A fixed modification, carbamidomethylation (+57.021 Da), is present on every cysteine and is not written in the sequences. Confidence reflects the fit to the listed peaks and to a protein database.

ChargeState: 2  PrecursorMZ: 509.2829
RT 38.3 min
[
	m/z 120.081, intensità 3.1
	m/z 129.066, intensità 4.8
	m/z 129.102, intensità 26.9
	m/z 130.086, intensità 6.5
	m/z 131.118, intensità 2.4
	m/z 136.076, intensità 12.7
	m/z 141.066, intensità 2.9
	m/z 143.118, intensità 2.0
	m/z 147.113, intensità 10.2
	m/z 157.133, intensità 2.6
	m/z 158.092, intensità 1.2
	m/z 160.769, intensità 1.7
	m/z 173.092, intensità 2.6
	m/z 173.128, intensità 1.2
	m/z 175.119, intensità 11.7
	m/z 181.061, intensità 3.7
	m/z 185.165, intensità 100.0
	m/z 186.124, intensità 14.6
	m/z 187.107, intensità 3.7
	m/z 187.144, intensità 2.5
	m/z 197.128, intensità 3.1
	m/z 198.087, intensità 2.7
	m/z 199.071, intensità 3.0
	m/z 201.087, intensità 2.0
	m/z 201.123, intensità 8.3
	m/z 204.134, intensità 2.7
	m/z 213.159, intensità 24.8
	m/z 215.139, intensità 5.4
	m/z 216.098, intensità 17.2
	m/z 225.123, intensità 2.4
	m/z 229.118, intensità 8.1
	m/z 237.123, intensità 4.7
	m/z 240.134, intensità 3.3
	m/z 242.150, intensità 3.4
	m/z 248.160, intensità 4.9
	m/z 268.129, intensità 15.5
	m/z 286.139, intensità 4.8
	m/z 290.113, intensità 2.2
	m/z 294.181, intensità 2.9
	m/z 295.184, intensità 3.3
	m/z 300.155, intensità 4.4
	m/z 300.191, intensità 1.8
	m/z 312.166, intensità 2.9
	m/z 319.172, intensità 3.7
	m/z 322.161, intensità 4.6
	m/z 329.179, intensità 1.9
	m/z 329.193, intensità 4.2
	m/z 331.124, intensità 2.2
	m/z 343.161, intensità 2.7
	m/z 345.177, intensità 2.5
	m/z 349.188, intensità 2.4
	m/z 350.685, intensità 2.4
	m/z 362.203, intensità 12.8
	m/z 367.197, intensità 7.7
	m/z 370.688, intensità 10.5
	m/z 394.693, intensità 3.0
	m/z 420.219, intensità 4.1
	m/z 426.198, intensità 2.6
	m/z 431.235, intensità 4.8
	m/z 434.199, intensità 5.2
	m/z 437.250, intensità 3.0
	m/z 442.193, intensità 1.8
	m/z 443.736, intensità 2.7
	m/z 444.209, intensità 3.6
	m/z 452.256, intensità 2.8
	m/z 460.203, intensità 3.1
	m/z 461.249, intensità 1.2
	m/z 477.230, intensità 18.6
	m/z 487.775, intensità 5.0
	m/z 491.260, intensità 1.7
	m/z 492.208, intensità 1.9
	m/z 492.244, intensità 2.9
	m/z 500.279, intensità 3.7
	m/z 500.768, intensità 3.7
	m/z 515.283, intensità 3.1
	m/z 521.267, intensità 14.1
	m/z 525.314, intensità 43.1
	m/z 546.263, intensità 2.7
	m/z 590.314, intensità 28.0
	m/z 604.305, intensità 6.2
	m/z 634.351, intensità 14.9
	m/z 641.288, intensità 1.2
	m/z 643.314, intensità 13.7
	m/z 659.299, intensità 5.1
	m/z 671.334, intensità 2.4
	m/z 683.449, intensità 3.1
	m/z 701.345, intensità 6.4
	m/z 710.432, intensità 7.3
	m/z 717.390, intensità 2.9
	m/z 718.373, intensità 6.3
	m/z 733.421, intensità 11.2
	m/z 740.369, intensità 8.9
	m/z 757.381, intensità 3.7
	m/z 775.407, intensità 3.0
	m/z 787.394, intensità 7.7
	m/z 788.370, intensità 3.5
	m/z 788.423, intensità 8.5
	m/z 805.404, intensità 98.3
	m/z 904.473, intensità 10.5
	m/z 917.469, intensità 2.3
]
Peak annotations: y1 +K at 147.113, y2 +T at 248.160, y3 +N at 362.203, y4 +D at 477.230, y5 +I at 590.314, y6 +Q at 718.373, y7 +S at 805.404, y8 +V at 904.473, b2 +LV at 213.159, b3 +S at 300.191, y1-H2O at 129.102, y1-NH3 at 130.086, y3-NH3 at 345.177, y4-NH3 at 460.203, y6-NH3 at 701.345, y6-H2O++ at 350.685, y7-H2O at 787.394, y7-NH3++ at 394.693, y8-H2O++ at 443.736, a2 at 185.165, parent-H2O++ at 500.279, parent-NH3++ at 500.768, internal VS at 187.107, internal SQ-H2O at 198.087, internal ID-CO at 201.123, internal SQ at 216.098, internal ID at 229.118, internal QI at 242.150, internal DNT at 331.124, internal IDN at 343.161, internal SQID at 444.209
Putative peptide: LVSQIDNTK [high]
Modified residues: none
Chemical formula: C43H76N12O16
Calculated mass: 1016.5502 Da
Error: +1.0 ppm
Cleavages seen: 8 of 8
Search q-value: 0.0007
Protein: Keratin, type I cytoskeletal 39 (KRT39, Q6A163)
Species: Homo sapiens
Stretches of unproven order: none

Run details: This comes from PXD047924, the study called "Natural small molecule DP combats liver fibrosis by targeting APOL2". The biological source of the sample is Homo sapiens. Recorded for this sample: strain: LX-2; material: hepatic stellate cells (live-cell labeling); comparison: 20 µM DP-PT probe versus 20 µM DP-PT probe plus 100 µM DP. Digestion enzyme: trypsin. Mass spectrometer: Q Exactive. Fragmentation method: HCD.